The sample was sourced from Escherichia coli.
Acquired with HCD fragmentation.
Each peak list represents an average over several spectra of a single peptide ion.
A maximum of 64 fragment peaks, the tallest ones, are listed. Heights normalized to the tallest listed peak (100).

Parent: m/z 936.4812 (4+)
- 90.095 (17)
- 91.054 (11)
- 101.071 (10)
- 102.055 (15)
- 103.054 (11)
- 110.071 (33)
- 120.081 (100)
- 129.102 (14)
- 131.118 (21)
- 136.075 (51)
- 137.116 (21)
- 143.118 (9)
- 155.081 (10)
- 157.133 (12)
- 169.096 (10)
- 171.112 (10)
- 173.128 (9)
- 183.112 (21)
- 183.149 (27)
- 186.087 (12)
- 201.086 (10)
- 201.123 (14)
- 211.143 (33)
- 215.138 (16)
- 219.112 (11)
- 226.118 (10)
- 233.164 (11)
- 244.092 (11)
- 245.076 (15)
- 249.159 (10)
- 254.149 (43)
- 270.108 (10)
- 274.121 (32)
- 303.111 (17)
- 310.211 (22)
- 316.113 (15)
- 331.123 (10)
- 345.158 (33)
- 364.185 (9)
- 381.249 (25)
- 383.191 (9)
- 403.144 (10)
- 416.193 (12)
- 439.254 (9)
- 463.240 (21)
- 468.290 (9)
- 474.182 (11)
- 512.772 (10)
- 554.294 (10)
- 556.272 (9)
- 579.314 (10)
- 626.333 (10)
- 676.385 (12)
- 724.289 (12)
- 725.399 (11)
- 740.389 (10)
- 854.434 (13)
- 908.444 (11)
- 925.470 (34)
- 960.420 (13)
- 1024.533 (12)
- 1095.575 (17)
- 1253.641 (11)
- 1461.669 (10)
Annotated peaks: 274.12 [b2 +LC(+57.02)], 345.16 [b3 +A], 416.19 [b4 +A], 626.33 [b6 +PL], 725.40 [b7 +V], 854.43 [b8 +E], 129.10 [y1-H2O], 201.12 [y2-NH3], 244.09 [GAD internal], 303.11 [C(+57.02)AA internal], 310.21 [PLV internal], 331.12 [SGAD internal], 381.25 [APLV internal], 439.25 [PLVE internal], 102.06 [imm E], 110.07 [imm H], 120.08 [imm F]
Potential peptides:
#1 LC(+57.02)AAPLVEGTLAATVSAASGADIDKVIFDAM(+15.99)HALEAK	0.60
#2 something else	0.40